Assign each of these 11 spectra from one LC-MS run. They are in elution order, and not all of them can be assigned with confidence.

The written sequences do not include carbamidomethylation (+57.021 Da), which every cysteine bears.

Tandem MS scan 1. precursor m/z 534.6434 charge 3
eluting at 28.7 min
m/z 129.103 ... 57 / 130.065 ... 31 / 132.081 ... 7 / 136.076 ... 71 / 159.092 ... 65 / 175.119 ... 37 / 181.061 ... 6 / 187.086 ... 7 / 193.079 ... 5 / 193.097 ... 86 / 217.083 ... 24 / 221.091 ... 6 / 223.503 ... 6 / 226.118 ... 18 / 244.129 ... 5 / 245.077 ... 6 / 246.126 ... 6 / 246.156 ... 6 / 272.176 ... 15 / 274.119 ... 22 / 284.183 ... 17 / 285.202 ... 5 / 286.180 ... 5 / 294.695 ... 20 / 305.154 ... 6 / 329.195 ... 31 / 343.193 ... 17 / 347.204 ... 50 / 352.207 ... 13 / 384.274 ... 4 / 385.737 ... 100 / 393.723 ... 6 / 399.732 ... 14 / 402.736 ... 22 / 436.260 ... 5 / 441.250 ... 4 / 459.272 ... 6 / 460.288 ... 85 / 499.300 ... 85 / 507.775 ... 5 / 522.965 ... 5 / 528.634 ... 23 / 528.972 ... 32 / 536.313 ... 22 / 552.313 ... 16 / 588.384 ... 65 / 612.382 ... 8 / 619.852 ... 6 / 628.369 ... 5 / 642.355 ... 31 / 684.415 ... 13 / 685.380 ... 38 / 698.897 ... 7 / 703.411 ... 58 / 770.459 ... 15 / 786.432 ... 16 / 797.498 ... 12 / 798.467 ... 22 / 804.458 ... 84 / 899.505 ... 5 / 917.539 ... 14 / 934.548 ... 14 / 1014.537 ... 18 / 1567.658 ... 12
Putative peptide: no reliable match

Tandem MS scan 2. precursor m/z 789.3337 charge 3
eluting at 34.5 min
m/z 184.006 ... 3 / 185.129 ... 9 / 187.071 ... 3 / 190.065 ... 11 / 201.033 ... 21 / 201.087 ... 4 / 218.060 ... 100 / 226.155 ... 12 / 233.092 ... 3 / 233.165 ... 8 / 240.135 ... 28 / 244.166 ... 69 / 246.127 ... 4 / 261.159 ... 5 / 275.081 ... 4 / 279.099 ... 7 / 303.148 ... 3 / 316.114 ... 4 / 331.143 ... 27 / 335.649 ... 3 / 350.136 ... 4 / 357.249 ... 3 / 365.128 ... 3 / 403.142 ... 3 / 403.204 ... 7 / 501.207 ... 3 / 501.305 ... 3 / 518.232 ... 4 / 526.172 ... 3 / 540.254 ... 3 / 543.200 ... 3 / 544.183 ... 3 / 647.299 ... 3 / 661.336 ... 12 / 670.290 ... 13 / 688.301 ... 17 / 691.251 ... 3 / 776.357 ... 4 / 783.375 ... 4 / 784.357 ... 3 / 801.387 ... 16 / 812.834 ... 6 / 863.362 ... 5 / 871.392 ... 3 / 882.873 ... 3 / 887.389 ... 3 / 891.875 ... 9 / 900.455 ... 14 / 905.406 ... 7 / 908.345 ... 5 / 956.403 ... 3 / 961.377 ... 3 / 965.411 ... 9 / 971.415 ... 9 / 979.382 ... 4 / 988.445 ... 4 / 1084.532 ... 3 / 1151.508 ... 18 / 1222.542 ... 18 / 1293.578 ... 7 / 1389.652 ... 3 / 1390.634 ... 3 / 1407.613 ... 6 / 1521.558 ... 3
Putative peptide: no peptide assigned

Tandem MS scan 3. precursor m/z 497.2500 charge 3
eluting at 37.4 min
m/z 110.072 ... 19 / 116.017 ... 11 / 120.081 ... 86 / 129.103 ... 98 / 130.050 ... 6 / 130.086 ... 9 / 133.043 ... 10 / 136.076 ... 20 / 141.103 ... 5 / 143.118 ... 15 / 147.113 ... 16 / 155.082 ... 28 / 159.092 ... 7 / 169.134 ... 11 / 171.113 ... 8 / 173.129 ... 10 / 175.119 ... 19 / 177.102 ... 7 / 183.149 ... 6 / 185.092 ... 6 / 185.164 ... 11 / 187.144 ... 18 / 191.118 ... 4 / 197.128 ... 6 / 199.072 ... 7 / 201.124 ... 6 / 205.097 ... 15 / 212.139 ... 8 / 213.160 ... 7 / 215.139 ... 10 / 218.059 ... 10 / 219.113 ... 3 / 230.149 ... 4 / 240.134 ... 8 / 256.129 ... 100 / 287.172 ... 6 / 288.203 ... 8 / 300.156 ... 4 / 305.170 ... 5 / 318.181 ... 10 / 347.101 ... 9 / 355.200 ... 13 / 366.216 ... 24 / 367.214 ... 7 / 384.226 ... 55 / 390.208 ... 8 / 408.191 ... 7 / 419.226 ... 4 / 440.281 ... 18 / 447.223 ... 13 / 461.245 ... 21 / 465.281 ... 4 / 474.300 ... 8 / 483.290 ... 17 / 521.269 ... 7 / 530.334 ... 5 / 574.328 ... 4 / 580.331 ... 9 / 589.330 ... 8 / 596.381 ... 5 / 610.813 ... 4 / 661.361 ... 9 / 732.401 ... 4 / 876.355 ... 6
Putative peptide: no peptide assigned

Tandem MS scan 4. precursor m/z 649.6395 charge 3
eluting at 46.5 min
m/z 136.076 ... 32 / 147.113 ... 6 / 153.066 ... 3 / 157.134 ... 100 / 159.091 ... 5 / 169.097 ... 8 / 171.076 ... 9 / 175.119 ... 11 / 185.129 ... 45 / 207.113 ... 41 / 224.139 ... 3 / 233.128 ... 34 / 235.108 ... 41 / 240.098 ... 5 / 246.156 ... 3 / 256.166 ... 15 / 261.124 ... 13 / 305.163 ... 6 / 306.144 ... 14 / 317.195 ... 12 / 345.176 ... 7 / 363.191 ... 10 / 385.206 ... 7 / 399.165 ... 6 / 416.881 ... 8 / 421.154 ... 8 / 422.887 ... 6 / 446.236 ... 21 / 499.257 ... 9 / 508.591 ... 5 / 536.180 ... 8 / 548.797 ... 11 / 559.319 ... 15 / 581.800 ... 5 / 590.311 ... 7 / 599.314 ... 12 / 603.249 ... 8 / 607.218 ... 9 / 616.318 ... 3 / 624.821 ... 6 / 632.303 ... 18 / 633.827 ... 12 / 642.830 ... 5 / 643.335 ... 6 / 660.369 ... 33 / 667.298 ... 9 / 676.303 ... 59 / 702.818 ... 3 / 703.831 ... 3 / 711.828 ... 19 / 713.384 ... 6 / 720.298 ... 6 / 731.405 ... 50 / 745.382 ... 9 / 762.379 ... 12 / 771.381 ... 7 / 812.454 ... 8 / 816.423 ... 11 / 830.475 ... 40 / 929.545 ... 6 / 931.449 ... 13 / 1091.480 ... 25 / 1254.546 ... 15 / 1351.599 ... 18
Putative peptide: unassigned

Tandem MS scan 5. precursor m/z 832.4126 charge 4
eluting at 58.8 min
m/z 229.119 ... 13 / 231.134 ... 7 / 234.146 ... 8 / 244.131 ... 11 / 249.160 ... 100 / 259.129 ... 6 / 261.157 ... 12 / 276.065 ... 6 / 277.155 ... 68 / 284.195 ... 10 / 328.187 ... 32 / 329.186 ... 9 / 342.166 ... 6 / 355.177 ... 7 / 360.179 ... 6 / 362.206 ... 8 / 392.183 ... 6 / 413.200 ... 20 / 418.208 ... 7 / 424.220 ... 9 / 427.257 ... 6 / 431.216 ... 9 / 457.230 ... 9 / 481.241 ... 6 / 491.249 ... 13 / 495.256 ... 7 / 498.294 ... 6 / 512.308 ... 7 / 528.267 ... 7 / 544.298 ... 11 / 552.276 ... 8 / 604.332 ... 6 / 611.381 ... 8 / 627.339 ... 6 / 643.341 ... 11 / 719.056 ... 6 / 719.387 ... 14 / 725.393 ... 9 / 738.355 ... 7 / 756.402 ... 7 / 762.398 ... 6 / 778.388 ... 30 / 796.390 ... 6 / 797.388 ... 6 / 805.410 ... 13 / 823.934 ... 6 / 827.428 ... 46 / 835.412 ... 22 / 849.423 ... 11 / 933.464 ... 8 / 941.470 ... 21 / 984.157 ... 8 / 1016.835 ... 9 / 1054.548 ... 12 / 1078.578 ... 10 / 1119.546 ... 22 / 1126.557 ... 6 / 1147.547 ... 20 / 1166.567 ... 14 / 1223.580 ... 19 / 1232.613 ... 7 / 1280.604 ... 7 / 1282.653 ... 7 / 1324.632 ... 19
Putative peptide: none found

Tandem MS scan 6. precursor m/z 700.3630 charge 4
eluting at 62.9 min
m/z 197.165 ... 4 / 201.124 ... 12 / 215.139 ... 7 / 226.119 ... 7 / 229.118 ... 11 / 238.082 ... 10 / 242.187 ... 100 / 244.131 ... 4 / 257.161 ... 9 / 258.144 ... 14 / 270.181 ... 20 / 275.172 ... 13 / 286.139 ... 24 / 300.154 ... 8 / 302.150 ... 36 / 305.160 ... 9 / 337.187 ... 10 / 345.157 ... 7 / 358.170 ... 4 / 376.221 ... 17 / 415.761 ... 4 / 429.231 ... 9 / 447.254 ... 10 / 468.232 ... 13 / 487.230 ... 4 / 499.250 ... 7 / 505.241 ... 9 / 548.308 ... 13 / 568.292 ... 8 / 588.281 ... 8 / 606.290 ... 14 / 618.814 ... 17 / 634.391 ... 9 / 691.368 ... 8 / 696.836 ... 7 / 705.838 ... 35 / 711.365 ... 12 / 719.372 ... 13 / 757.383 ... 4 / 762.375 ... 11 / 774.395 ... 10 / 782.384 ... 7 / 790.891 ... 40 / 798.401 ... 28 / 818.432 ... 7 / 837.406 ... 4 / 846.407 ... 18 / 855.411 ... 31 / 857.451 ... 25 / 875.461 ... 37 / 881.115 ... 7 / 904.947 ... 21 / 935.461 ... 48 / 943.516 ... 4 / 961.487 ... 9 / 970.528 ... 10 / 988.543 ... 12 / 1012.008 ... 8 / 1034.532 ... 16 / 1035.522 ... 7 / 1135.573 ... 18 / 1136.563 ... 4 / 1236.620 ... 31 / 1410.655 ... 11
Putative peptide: unidentified

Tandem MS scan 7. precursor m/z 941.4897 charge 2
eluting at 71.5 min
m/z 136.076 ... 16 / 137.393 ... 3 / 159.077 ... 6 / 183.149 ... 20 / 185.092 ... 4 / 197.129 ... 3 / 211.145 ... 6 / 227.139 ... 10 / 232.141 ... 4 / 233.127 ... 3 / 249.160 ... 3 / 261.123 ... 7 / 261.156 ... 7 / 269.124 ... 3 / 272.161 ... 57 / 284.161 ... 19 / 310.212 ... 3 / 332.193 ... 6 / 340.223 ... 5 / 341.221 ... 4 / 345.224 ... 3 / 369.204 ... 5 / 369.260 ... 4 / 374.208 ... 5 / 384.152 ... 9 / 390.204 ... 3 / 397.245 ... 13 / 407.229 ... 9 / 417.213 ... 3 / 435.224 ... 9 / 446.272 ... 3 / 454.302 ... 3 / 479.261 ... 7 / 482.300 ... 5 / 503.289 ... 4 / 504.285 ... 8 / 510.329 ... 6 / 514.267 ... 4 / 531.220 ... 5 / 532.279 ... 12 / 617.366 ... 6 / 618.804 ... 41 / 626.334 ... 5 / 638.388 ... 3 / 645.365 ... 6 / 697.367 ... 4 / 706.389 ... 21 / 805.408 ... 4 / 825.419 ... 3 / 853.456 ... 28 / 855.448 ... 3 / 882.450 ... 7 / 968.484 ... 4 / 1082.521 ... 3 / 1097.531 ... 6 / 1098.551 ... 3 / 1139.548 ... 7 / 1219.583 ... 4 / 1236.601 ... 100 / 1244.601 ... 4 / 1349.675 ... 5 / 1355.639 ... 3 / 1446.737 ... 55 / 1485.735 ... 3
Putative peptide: unknown

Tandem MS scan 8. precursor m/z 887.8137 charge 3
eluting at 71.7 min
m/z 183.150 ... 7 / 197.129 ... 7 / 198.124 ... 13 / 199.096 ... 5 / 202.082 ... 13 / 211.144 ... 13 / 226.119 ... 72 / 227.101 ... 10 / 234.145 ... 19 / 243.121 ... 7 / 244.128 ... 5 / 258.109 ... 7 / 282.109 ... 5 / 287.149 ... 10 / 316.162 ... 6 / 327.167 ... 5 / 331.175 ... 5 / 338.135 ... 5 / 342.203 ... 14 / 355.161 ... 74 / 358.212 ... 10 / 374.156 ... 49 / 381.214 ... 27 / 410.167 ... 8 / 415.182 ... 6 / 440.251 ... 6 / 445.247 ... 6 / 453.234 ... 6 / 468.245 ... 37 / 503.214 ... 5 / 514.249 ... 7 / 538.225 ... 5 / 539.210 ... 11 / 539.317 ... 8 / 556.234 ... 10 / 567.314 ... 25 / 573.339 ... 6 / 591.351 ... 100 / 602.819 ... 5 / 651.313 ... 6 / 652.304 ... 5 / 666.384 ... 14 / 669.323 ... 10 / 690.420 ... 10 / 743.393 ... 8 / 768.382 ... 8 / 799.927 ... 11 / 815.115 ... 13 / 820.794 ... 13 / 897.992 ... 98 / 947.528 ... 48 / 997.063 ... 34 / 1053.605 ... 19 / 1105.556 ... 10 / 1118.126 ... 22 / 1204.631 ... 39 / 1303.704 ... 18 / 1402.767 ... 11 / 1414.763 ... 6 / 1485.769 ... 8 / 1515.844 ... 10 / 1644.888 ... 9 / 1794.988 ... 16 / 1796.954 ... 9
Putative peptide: no peptide assigned

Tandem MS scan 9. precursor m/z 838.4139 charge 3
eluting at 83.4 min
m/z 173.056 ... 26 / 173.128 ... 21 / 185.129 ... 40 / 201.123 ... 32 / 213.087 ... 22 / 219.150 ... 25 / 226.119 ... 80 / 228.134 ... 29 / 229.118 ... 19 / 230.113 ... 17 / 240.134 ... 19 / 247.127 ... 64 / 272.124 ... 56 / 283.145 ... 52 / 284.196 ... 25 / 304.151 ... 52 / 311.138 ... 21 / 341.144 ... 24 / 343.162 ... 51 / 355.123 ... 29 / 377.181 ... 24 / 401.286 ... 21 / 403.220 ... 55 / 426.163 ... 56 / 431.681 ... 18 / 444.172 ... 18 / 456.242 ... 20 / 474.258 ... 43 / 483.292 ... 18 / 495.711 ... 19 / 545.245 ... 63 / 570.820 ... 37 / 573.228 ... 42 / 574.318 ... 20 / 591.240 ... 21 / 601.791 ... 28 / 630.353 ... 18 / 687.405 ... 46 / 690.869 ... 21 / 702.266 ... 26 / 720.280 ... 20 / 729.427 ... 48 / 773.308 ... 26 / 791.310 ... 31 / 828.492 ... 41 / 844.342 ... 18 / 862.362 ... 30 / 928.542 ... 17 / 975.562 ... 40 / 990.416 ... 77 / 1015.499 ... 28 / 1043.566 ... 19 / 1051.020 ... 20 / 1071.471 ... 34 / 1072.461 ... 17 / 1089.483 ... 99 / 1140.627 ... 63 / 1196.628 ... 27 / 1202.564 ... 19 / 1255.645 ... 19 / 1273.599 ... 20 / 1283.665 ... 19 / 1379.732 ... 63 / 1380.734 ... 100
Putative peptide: FYFDVETVGSLDPDQIIQEGIK
ID confidence: good
Fragment matches:
m/z 173.056 ... 26 "?" / 173.128 ... 21 "?" / 185.129 ... 40 "?" / 201.123 ... 32 "?" / 213.087 ... 22 "?" / 219.150 ... 25 "?" / 226.119 ... 80 "?" / 228.134 ... 29 "?" / 229.118 ... 19 "?" / 230.113 ... 17 "?" / 240.134 ... 19 "?" / 247.127 ... 64 "?" / 272.124 ... 56 "?" / 283.145 ... 52 "a(2)+" / 284.196 ... 25 "?" / 304.151 ... 52 "?" / 311.138 ... 21 "b(2)+" / 341.144 ... 24 "?" / 343.162 ... 51 "?" / 355.123 ... 29 "?" / 377.181 ... 24 "?" / 401.286 ... 21 "?" / 403.220 ... 55 "?" / 426.163 ... 56 "?" / 431.681 ... 18 "?" / 444.172 ... 18 "?" / 456.242 ... 20 "?" / 474.258 ... 43 "?" / 483.292 ... 18 "?" / 495.711 ... 19 "?" / 545.245 ... 63 "?" / 570.820 ... 37 "y(10)++" / 573.228 ... 42 "b(4)+" / 574.318 ... 20 "y(5)+" / 591.240 ... 21 "?" / 601.791 ... 28 "?" / 630.353 ... 18 "?" / 687.405 ... 46 "y(6)+" / 690.869 ... 21 "?" / 702.266 ... 26 "?" / 720.280 ... 20 "?" / 729.427 ... 48 "?" / 773.308 ... 26 "?" / 791.310 ... 31 "?" / 828.492 ... 41 "?" / 844.342 ... 18 "?" / 862.362 ... 30 "?" / 928.542 ... 17 "y(8)+" / 975.562 ... 40 "?" / 990.416 ... 77 "?" / 1015.499 ... 28 "?" / 1043.566 ... 19 "y(9)+" / 1051.020 ... 20 "?" / 1071.471 ... 34 "?" / 1072.461 ... 17 "?" / 1089.483 ... 99 "?" / 1140.627 ... 63 "y(10)+" / 1196.628 ... 27 "?" / 1202.564 ... 19 "?" / 1255.645 ... 19 "y(11)+" / 1273.599 ... 20 "?" / 1283.665 ... 19 "?" / 1379.732 ... 63 "?" / 1380.734 ... 100 "?"
Further peaks fit a co-eluting peptide: FVQTFVLAPQPSGYFVVNDILR/3 at m/z 837.46, with y(3)+ 401.286, y(5)+ 630.353, y(6)+ 729.427, y(7)+ 828.492, y(8)+ 975.562, y(12)+ 1379.732

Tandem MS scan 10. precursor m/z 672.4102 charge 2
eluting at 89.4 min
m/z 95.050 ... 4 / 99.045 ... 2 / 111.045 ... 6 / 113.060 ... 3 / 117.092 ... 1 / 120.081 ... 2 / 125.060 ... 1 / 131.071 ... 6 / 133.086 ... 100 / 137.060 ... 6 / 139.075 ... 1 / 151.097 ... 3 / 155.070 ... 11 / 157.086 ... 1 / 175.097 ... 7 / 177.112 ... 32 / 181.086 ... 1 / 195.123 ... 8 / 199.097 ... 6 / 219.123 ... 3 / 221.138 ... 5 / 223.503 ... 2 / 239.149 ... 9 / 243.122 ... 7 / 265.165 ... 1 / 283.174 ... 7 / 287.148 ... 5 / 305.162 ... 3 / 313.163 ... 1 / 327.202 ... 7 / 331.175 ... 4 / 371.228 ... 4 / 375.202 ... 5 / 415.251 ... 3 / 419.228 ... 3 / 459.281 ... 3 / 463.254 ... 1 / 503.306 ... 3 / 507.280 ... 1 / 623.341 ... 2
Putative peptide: not identified

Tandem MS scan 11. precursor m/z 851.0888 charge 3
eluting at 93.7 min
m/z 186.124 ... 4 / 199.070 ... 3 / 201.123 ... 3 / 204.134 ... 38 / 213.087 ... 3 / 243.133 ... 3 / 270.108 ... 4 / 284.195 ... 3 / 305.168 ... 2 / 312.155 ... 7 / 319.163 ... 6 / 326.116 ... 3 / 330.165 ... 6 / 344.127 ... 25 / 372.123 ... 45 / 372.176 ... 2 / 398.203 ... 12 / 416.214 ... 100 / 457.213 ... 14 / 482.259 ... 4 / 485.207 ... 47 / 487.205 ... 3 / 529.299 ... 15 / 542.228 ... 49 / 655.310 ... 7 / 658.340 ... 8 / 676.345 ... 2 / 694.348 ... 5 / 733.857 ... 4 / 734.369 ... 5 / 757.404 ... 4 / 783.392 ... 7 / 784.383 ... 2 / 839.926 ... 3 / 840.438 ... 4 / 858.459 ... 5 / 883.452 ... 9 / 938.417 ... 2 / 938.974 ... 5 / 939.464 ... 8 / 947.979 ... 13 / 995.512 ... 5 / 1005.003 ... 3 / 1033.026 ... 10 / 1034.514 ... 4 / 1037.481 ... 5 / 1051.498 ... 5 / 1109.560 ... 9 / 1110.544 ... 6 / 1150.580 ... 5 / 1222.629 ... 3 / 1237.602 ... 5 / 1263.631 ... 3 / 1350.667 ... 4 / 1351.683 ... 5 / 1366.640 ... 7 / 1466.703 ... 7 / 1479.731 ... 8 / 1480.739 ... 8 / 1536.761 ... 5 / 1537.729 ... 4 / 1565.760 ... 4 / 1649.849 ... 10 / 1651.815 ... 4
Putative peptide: no peptide assigned

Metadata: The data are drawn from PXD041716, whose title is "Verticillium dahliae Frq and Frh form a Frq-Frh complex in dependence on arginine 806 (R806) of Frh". The origin of the sample is Verticillium dahliae JR2. Sample conditions: strain: JR2; material: mycelium; medium: simulated xylem medium (liquid); time: 2 days. Proteins were digested with trypsin. Data were collected with HCD fragmentation on Q Exactive HF.